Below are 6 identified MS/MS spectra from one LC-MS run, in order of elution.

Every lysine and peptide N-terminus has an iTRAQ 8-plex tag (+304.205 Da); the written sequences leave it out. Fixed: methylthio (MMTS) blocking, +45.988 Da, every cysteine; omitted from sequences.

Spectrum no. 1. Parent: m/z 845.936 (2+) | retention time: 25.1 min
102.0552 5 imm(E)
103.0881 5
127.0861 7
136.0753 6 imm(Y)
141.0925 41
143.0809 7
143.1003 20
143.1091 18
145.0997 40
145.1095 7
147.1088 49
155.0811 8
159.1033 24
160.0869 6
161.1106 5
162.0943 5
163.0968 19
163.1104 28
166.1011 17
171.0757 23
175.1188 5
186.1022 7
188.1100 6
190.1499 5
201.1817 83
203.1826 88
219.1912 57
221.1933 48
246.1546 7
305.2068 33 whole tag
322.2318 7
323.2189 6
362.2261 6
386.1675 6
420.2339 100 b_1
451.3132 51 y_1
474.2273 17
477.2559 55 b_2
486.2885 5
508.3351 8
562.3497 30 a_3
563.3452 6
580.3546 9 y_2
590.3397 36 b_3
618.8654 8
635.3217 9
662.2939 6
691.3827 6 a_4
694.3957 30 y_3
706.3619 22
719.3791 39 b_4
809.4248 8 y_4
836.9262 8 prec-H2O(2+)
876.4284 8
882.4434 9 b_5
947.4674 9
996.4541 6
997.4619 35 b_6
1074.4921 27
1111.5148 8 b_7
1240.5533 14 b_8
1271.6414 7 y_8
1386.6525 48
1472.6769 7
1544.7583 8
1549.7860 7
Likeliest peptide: DGIEYDNEK (confidence 0.99)
Calculated monoisotopic mass: 1689.8671 Da
Share of listed intensity explained: 36%

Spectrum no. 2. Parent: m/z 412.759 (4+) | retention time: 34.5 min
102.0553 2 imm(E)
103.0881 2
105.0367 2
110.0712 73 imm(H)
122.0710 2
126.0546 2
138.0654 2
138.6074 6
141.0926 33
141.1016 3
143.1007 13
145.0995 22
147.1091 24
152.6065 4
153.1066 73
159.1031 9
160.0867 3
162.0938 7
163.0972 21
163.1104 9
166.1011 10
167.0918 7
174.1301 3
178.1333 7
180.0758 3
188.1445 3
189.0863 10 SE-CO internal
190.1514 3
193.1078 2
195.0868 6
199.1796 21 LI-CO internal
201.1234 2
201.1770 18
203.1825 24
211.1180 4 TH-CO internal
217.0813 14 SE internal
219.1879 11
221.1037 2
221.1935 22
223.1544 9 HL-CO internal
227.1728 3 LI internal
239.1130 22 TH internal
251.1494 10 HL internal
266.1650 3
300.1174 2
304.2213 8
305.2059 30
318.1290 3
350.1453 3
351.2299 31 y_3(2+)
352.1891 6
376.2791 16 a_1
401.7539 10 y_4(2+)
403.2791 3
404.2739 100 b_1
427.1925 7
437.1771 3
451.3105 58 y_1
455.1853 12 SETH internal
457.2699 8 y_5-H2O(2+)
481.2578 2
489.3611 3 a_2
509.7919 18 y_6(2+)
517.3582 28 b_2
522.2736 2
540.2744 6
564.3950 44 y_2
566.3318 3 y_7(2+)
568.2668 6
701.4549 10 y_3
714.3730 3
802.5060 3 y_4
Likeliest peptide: VLISETHLK (confidence 0.99)
Calculated monoisotopic mass: 1647.0181 Da
Share of listed intensity explained: 53%

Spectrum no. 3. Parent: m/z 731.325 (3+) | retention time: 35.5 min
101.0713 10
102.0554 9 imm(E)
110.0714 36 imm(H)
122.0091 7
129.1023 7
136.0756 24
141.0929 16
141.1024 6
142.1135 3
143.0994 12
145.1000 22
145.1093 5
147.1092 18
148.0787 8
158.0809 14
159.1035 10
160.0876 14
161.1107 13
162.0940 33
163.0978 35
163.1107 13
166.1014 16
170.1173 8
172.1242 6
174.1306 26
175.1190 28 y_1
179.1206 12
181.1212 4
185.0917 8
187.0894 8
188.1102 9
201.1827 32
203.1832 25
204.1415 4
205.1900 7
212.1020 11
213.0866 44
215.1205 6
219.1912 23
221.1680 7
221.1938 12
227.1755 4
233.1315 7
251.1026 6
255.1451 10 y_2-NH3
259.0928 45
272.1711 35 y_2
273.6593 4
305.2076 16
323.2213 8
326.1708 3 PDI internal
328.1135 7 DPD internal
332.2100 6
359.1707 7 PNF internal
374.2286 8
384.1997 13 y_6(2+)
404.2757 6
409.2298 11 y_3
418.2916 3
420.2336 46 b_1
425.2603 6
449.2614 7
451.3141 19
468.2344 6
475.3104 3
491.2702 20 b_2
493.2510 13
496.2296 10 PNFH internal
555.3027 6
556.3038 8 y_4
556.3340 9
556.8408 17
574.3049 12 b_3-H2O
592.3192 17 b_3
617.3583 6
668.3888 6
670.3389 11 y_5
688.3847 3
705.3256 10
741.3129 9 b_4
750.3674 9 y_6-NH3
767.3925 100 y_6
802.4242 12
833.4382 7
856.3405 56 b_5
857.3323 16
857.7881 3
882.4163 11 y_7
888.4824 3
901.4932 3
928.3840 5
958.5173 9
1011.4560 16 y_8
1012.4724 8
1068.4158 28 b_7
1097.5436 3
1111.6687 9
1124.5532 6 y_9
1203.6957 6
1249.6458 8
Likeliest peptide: DATCDPDIEDPNFHPR (confidence 0.99)
Calculated monoisotopic mass: 2190.9617 Da
Share of listed intensity explained: 38%

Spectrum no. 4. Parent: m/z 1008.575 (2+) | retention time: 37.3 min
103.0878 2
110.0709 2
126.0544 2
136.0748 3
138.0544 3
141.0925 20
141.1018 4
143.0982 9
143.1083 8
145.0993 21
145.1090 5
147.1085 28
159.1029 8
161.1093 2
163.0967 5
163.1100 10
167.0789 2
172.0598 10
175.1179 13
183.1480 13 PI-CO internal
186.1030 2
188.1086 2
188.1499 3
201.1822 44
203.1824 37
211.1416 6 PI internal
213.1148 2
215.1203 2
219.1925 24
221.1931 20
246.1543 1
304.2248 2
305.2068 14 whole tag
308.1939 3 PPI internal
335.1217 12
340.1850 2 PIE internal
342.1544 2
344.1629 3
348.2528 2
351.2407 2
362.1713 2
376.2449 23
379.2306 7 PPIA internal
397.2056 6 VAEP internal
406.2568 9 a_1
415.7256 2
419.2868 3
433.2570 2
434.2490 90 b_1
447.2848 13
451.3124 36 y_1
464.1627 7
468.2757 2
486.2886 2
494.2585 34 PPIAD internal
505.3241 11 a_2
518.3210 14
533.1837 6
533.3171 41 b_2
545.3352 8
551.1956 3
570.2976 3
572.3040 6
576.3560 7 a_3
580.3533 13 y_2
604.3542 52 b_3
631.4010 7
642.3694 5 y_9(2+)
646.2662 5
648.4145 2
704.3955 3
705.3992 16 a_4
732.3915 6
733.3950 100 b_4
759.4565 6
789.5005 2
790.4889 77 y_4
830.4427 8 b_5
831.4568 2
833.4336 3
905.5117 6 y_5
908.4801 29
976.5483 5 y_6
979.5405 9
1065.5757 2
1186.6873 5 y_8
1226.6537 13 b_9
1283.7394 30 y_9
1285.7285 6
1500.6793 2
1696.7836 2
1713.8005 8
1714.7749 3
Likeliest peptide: EVAEPPIADPIEK (confidence 0.99)
Calculated monoisotopic mass: 2015.1400 Da
Share of listed intensity explained: 55%

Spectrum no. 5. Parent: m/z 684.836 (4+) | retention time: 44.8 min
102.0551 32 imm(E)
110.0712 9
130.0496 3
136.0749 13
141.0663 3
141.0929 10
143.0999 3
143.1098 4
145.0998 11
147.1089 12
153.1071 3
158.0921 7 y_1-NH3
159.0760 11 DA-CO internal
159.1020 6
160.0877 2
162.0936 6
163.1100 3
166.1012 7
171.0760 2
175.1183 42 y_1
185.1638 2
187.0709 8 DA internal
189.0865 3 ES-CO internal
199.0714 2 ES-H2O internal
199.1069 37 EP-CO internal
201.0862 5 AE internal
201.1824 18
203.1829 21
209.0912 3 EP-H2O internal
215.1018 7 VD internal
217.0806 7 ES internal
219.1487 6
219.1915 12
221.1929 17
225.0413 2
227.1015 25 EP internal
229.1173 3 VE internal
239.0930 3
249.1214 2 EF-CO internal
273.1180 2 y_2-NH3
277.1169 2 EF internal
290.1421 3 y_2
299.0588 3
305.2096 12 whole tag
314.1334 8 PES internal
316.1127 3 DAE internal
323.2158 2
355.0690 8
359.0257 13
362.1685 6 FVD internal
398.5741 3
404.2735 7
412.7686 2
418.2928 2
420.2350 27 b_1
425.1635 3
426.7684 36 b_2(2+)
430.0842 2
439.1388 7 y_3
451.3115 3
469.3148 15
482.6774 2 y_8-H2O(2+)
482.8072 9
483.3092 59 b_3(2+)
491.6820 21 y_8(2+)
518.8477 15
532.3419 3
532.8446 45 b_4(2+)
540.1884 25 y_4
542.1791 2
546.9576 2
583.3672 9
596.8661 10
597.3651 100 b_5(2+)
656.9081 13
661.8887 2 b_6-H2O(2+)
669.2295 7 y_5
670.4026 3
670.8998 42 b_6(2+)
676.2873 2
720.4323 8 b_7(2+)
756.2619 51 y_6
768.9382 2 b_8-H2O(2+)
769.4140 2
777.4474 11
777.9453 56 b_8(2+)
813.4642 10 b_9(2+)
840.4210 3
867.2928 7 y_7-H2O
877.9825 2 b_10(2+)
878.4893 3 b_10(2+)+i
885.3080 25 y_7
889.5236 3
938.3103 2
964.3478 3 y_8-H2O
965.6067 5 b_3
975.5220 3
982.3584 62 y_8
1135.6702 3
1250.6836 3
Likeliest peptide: DKLVEFVDAEPESETCDR (confidence 0.99)
Calculated monoisotopic mass: 2735.3244 Da
Share of listed intensity explained: 71%

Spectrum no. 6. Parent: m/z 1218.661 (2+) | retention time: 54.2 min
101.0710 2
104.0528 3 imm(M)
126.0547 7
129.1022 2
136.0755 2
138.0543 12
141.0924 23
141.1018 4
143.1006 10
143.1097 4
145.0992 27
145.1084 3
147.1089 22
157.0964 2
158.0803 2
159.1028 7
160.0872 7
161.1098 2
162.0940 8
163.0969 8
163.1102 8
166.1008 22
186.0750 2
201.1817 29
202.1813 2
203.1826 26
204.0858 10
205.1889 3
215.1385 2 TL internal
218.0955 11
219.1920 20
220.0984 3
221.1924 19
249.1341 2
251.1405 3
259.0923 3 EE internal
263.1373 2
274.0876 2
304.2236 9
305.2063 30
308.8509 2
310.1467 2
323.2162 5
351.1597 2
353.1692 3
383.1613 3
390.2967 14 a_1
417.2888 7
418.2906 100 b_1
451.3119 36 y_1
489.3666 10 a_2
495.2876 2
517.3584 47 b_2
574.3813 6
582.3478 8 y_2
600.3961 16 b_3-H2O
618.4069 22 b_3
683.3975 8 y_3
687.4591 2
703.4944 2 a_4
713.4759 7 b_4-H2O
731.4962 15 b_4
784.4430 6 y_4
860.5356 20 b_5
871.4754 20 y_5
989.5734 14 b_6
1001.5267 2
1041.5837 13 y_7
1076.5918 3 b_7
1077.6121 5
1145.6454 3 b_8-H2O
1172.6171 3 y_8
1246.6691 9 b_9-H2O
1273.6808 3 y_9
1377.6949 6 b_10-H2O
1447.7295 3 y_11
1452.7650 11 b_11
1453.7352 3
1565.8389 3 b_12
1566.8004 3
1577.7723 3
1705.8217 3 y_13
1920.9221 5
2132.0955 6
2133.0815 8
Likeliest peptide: LVTLEESSTMGISTTMK (confidence 0.95)
Calculated monoisotopic mass: 2435.3113 Da
Share of listed intensity explained: 49%

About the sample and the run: Taxon: Trichinella pseudospiralis. The proteins were cleaved with trypsin. Source instrument: Q Exactive.